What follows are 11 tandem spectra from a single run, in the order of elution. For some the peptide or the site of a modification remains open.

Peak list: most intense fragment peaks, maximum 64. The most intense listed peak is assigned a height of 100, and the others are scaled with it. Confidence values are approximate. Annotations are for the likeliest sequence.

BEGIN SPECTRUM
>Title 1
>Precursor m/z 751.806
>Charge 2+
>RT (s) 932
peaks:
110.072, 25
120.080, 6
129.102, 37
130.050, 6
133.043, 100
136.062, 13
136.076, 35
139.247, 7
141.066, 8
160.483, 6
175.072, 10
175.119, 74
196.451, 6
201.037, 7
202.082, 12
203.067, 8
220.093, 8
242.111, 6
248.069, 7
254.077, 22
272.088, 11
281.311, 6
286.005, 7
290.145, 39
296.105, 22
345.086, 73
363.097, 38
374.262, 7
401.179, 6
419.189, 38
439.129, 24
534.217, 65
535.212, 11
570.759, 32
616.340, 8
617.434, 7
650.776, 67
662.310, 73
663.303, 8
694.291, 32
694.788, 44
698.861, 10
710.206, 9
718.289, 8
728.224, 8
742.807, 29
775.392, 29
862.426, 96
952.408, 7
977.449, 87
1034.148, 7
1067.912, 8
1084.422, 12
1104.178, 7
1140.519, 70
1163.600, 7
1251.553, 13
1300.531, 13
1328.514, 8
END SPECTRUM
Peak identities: 133.043 -> imm C(cam), 136.076 -> imm Y, 175.072 -> a2, 175.119 -> y1, 203.067 -> b2, 248.069 -> int. SC[Carbamidomethyl], 290.145 -> y2, 345.086 -> b3-18, 363.097 -> b3, 401.179 -> y3-18, 419.189 -> y3, 439.129 -> int. C[Carbamidomethyl]YD, 534.217 -> y4, 570.759 -> y9^2, 650.776 -> y10^2, 662.310 -> y5, 694.291 -> y11^2, 694.788 -> y11^2 isotope, 710.206 -> b6-18, 728.224 -> b6, 742.807 -> p-18^2, 775.392 -> y6, 862.426 -> y7, 977.449 -> y8, 1084.422 -> b9, 1140.519 -> y9, 1300.531 -> y10, 1328.514 -> b11
First choice: DSC[Carbamidomethyl]YDSIKDEDR
Probability correct: 0.99
Source protein: WD repeat and FYVE domain-containing protein 1 (WDFY1, Q8IWB7)
Position in protein: 345-356
Protein's organism: Homo sapiens
Stretches of unproven order: none

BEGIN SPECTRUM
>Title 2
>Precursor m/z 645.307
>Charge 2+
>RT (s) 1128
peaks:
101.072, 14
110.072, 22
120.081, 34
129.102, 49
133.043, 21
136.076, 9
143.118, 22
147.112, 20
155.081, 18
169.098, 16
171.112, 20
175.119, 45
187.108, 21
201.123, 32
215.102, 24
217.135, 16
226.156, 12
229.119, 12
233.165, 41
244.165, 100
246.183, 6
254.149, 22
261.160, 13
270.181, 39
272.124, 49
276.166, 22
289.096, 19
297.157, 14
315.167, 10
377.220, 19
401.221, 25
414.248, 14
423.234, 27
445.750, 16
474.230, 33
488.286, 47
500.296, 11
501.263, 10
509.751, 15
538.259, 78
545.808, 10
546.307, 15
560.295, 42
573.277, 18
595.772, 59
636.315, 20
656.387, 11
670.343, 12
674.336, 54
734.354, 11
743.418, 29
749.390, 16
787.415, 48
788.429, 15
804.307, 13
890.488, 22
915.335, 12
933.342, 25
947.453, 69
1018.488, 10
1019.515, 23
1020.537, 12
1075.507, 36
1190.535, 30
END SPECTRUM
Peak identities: 110.072 -> imm H, 120.081 -> imm F, 133.043 -> imm C(cam), 175.119 -> y1, 187.108 -> a2, 215.102 -> b2, 272.124 -> b3, 276.166 -> y2, 289.096 -> int. GAC[Carbamidomethyl], 423.234 -> y3, 474.230 -> y7^2, 509.751 -> y8^2, 538.259 -> y9^2, 560.295 -> y4, 595.772 -> y10^2, 674.336 -> y5, 787.415 -> y6, 947.453 -> y7, 1018.488 -> y8, 1075.507 -> y9, 1190.535 -> y10
First choice: VDGAC[Carbamidomethyl]LNHFTR
Probability correct: 0.99
Source protein: Checkpoint protein HUS1 (HUS1, O60921)
Position in protein: 8-18
Protein's organism: Homo sapiens
Stretches of unproven order: none

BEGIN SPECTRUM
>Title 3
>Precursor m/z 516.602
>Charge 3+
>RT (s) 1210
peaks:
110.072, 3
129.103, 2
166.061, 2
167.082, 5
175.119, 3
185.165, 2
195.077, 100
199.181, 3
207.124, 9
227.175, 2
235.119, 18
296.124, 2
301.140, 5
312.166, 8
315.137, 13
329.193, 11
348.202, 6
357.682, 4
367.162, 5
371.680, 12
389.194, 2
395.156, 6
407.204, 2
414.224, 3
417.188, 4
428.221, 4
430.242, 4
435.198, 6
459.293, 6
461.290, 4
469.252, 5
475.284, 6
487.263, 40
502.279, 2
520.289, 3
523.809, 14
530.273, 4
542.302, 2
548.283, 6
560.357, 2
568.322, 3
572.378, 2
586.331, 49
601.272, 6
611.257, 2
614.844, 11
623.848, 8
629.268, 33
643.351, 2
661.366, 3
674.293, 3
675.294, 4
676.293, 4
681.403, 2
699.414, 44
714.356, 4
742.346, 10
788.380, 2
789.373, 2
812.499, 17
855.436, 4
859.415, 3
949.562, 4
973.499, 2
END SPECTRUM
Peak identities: 110.072 -> imm H, 175.119 -> y1, 199.181 -> int. II-28, 207.124 -> int. PH-28, 227.175 -> int. II, 235.119 -> int. PH, 312.166 -> y3-17, 329.193 -> y3, 348.202 -> int. PHI, 430.242 -> y4, 435.198 -> int. EAPH, 461.290 -> int. PHII, 469.252 -> y5-18, 475.284 -> y9^2, 487.263 -> y5, 523.809 -> y10^2, 560.357 -> int. PHIIV, 568.322 -> y6-18, 586.331 -> y6, 614.844 -> y12-18^2, 623.848 -> y12^2, 681.403 -> y7-18, 699.414 -> y7, 812.499 -> y8, 949.562 -> y9
First choice: [Acetyl]-QMEAPHIIVGTPGR
Probability correct: 0.90
Source protein: Eukaryotic initiation factor 4A-I (EIF4A1, P60842)
Position in protein: 148-161
Protein's organism: Homo sapiens
Stretches of unproven order: Q1-M2, E3-A4, P12-G13

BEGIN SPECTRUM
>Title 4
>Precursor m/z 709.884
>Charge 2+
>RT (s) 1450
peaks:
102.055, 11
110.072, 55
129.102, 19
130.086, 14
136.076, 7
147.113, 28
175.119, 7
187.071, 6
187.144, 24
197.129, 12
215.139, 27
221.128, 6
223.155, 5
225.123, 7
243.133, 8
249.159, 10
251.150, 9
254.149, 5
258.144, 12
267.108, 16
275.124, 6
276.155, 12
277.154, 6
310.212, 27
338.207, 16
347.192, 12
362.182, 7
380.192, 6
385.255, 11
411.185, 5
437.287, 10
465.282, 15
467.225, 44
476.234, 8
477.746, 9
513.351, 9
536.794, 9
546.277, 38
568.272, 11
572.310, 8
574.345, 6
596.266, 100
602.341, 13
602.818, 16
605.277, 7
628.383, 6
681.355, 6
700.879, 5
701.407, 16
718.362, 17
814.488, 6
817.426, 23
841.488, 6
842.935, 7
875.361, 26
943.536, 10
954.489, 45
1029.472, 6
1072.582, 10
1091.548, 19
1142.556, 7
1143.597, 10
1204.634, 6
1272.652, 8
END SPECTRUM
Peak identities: 102.055 -> imm E, 110.072 -> imm H, 129.102 -> y1-18, 130.086 -> y1-17, 147.113 -> y1, 187.144 -> a2, 197.129 -> b2-18, 215.139 -> b2, 223.155 -> int. LH-28, 225.123 -> int. LE-18, 243.133 -> int. LE, 251.150 -> int. LH, 258.144 -> y2-18, 275.124 -> int. HH, 276.155 -> y2, 310.212 -> b3-18, 347.192 -> y3, 437.287 -> a4, 465.282 -> b4, 476.234 -> y4, 477.746 -> y8^2, 536.794 -> b9^2, 546.277 -> y9^2, 572.310 -> b10^2, 574.345 -> a5, 602.341 -> b5, 602.818 -> y10^2, 605.277 -> y5, 700.879 -> p-18^2, 701.407 -> b6, 718.362 -> y6, 814.488 -> b7, 817.426 -> y7, 943.536 -> b8, 954.489 -> y8, 1072.582 -> b9, 1091.548 -> y9, 1204.634 -> y10, 1272.652 -> b11
First choice: TLLHHVLEEAEK
Probability correct: 0.99
Source protein: Inverted formin-2 (INF2, Q27J81)
Position in protein: 799-810
Protein's organism: Homo sapiens
Stretches of unproven order: T1-L2

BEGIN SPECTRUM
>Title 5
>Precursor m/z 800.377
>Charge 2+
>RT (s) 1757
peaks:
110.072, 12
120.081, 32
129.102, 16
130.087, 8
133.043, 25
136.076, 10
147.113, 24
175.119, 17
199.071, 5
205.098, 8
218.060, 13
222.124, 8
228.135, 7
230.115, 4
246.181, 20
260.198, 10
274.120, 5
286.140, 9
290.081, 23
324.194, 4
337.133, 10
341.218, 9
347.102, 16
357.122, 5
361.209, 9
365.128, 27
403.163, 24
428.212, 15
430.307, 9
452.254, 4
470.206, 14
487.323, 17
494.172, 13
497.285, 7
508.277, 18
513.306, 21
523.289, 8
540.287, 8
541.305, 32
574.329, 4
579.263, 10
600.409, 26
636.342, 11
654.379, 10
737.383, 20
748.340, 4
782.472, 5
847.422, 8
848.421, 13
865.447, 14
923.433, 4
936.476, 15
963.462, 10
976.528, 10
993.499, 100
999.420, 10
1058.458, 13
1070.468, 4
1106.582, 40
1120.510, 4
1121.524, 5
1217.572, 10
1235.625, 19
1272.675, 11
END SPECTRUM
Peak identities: 120.081 -> imm F, 129.102 -> y1-18, 130.087 -> y1-17, 133.043 -> imm C(cam), 147.113 -> y1, 205.098 -> b2, 218.060 -> int. GC[Carbamidomethyl], 230.115 -> int. QT, 246.181 -> y2, 290.081 -> int. C[Carbamidomethyl]E, 337.133 -> a3, 347.102 -> int. GC[Carbamidomethyl]E, 361.209 -> y3, 365.128 -> b3, 403.163 -> int. C[Carbamidomethyl]EL, 494.172 -> b4, 508.277 -> y4, 636.342 -> y5, 737.383 -> y6, 848.421 -> y7-17, 865.447 -> y7, 936.476 -> y8, 993.499 -> y9, 1106.582 -> y10, 1235.625 -> y11
First choice: FGC[Carbamidomethyl]ELGAQTQFDVK
Probability correct: 0.99
Source protein: Eukaryotic translation initiation factor 5 (EIF5, P55010)
Position in protein: 57-70
Protein's organism: Homo sapiens
Stretches of unproven order: F1-G2

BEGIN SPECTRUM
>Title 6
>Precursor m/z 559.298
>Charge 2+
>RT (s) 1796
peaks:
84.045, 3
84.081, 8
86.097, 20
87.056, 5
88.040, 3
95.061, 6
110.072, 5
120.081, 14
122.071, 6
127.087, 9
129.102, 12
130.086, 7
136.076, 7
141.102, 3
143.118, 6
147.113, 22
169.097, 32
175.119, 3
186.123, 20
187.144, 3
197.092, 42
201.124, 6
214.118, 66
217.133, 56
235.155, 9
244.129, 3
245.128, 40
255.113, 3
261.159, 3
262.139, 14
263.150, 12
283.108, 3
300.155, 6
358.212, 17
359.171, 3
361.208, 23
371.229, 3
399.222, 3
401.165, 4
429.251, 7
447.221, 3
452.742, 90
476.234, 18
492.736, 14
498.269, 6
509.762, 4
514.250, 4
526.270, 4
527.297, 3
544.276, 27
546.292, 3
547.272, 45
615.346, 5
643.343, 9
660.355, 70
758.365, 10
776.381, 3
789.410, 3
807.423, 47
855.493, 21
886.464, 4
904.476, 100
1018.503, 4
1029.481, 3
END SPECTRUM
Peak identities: 84.081 -> imm K-17, 86.097 -> imm L/I, 87.056 -> imm N, 88.040 -> imm D, 120.081 -> imm F, 129.102 -> y1-18, 130.086 -> y1-17, 147.113 -> y1, 186.123 -> a2, 197.092 -> b2-17, 214.118 -> b2, 217.133 -> int. PF-28, 244.129 -> y2-18, 245.128 -> int. PF, 261.159 -> int. FL, 262.139 -> y2, 300.155 -> int. LAD, 358.212 -> int. PFL, 359.171 -> int. NPF, 361.208 -> y3, 399.222 -> int. LADV, 401.165 -> int. ADVD, 429.251 -> int. PFLA, 447.221 -> int. FLAD, 452.742 -> y8^2, 476.234 -> y4, 509.762 -> y9^2, 544.276 -> int. PFLAD, 547.272 -> y5, 643.343 -> int. PFLADV, 660.355 -> y6, 789.410 -> y7-18, 807.423 -> y7, 886.464 -> y8-18, 904.476 -> y8
First choice: VNPFLADVDK
Probability correct: 0.99
Source protein: Cytoskeleton-associated protein 5 (CKAP5, Q14008)
Position in protein: 475-484
Protein's organism: Homo sapiens
Stretches of unproven order: none

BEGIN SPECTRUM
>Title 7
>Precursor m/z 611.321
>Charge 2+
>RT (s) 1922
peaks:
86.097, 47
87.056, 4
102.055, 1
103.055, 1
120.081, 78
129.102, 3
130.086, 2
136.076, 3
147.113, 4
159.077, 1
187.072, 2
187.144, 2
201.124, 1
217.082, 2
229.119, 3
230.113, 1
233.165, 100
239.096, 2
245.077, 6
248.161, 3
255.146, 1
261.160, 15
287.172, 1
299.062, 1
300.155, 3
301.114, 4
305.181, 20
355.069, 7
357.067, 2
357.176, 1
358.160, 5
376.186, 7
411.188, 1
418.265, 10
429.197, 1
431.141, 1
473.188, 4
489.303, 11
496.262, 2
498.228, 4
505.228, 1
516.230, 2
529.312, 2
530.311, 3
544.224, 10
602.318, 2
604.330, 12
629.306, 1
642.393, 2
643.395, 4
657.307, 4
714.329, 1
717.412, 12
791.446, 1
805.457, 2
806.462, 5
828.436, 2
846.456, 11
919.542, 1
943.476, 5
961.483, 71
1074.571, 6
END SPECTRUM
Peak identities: 86.097 -> imm L/I, 102.055 -> imm E, 120.081 -> imm F, 129.102 -> y1-18, 130.086 -> y1-17, 147.113 -> y1, 159.077 -> int. GT, 187.072 -> int. DA, 201.124 -> int. ID-28, 217.082 -> int. DE-28, 229.119 -> int. ID, 233.165 -> a2, 245.077 -> int. DE, 248.161 -> y2, 261.160 -> b2, 287.172 -> y3-18, 300.155 -> int. IDA, 305.181 -> y3, 357.176 -> int. DAIG, 358.160 -> int. IDE, 376.186 -> b3, 418.265 -> y4, 429.197 -> int. EIDA, 473.188 -> int. DEID, 489.303 -> y5, 505.228 -> b4, 602.318 -> p-18^2, 604.330 -> y6, 717.412 -> y7, 846.456 -> y8, 943.476 -> y9-18, 961.483 -> y9, 1074.571 -> y10
First choice: FIDEIDAIGTK
Probability correct: 0.70
Also possible: FIDELDAIGTK - 0.30
These differ only by I and L, which have the same mass.

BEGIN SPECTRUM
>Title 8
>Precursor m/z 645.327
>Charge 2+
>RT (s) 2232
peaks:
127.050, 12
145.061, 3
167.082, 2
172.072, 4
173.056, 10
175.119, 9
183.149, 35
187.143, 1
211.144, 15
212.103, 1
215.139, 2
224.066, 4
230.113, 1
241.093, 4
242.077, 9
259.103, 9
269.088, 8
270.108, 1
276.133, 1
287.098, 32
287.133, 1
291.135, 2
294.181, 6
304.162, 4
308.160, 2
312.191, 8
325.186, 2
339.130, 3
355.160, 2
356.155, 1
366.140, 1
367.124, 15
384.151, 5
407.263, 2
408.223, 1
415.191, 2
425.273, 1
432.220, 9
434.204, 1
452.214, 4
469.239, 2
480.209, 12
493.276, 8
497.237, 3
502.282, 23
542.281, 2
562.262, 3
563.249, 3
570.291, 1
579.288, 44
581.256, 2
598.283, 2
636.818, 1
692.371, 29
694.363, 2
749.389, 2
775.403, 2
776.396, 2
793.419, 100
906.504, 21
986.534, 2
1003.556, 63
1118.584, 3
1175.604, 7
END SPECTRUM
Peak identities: 145.061 -> int. GN[Deamidated]-28, 172.072 -> b2, 173.056 -> int. GN[Deamidated], 175.119 -> y1, 183.149 -> int. PI-28, 187.143 -> int. IT-28, 211.144 -> int. PI, 215.139 -> int. IT, 259.103 -> a3, 269.088 -> b3-18, 270.108 -> int. GN[Deamidated]P, 276.133 -> int. FQ, 287.098 -> b3, 287.133 -> y2-17, 294.181 -> int. PIT-18, 304.162 -> y2, 312.191 -> int. PIT, 356.155 -> a4, 366.140 -> b4-18, 367.124 -> b4-17, 384.151 -> b4, 415.191 -> y3-17, 425.273 -> int. PITI, 432.220 -> y3, 469.239 -> a5, 480.209 -> b5-17, 493.276 -> y8-18^2, 497.237 -> b5, 502.282 -> y8^2, 562.262 -> y4-17, 570.291 -> a6, 579.288 -> y4, 581.256 -> b6-17, 598.283 -> b6, 636.818 -> p-17^2, 692.371 -> y5, 775.403 -> y6-18, 776.396 -> y6-17, 793.419 -> y6, 906.504 -> y7, 986.534 -> y8-17, 1003.556 -> y8, 1118.584 -> y9, 1175.604 -> y10
First choice: NGN[Deamidated]PITIFQER
Probability correct: 0.98
Source protein: Glyceraldehyde-3-phosphate dehydrogenase (GAPDH, P04406)
Position in protein: 70-80
Protein's organism: Homo sapiens
Stretches of unproven order: none

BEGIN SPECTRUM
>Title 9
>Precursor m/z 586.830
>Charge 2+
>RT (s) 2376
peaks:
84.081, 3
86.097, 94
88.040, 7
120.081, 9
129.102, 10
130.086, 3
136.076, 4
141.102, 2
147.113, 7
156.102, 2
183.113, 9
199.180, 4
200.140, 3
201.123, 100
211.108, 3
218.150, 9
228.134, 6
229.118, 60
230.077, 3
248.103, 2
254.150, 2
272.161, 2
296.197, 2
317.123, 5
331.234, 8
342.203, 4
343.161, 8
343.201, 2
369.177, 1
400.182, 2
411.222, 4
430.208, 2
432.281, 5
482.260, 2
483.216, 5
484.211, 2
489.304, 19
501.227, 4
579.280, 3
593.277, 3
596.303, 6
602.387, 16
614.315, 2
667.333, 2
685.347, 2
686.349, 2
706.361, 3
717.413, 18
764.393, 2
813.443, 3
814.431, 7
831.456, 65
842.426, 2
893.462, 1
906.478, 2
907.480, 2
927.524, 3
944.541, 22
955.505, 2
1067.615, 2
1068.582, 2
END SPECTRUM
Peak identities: 84.081 -> imm K-17, 86.097 -> imm L/I, 88.040 -> a1, 129.102 -> y1-18, 130.086 -> y1-17, 147.113 -> y1, 200.140 -> y2-18, 201.123 -> a2, 211.108 -> b2-18, 218.150 -> y2, 228.134 -> int. IN, 229.118 -> b2, 230.077 -> int. NN[Deamidated], 254.150 -> int. LGT-18, 272.161 -> int. LGT, 331.234 -> y3, 342.203 -> b3, 343.161 -> int. INN[Deamidated], 400.182 -> int. NN[Deamidated]LG, 432.281 -> y4, 489.304 -> y5, 602.387 -> y6, 667.333 -> b6-17, 717.413 -> y7, 813.443 -> y8-18, 814.431 -> y8-17, 831.456 -> y8, 842.426 -> b8, 944.541 -> y9, 955.505 -> b9
First choice: DLINN[Deamidated]LGTIAK
Probability correct: 0.99
Stretches of unproven order: D1-L2

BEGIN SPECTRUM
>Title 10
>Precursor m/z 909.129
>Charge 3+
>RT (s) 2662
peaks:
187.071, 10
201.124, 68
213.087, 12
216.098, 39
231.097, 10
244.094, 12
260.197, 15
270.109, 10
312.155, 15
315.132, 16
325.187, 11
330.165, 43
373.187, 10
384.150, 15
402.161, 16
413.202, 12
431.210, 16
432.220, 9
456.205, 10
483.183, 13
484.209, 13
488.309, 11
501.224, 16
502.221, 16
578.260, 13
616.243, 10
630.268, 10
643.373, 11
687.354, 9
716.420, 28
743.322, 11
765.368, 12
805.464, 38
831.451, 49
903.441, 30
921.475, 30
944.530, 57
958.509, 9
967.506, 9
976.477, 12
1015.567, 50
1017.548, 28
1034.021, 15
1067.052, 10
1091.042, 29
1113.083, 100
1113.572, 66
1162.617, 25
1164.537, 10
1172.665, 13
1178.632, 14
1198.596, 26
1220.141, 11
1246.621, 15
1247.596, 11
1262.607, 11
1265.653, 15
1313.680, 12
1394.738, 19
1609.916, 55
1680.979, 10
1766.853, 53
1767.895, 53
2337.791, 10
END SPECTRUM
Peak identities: 201.124 -> b2, 260.197 -> y2, 312.155 -> b3-18, 330.165 -> b3, 373.187 -> int. PFQ, 413.202 -> b4-18, 431.210 -> b4, 488.309 -> y4, 716.420 -> y6, 765.368 -> b14-17^2, 831.451 -> y7, 944.530 -> y8, 967.506 -> y17-18^2, 1015.567 -> y9, 1091.042 -> y19^2, 1178.632 -> y10, 1265.653 -> y11
First choice: SLETLDNGKPFQESYALDLDEVIK picked at isotope +1
Probability correct: 0.75
Also possible: SLETLDN[Deamidated]GKPFQESYALDLDEVIK - 0.10; other - 0.15
The extra dalton could be deamidation or an isotope peak.
Source protein: Aldehyde dehydrogenase X, mitochondrial (ALDH1B1, P30837)
Position in protein: 121-144
Protein's organism: Homo sapiens

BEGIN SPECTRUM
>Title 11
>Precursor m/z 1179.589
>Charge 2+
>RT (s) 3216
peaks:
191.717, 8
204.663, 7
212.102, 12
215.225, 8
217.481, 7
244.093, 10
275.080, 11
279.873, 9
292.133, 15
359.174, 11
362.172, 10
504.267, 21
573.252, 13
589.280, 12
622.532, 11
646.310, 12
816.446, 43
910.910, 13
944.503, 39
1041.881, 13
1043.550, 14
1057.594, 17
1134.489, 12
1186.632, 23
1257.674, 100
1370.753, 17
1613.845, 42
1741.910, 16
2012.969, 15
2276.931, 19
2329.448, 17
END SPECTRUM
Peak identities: 244.093 -> int. QD, 504.267 -> y4, 816.446 -> y7, 944.503 -> y8, 1057.594 -> y9, 1186.632 -> y10, 1257.674 -> y11, 1370.753 -> y12, 1613.845 -> y14, 1741.910 -> y15
First choice: GETTDLQDQIAELQAQIDELK
Probability correct: 0.90
Source protein: Myosin-10 (MYH10, P35580)
Position in protein: 1062-1082
Protein's organism: Homo sapiens
Stretches of unproven order: G1-L6, D8-Q9, A15-I17, D18-K21

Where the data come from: The sample was prepared from Homo sapiens. The sample: run type: fraction series; strain: Hep3B; material: cells; health: hepatocellular carcinoma; method: Q Exactive, data-dependent LC-MS/MS; fraction: fraction 5. Fragmentation method: HCD.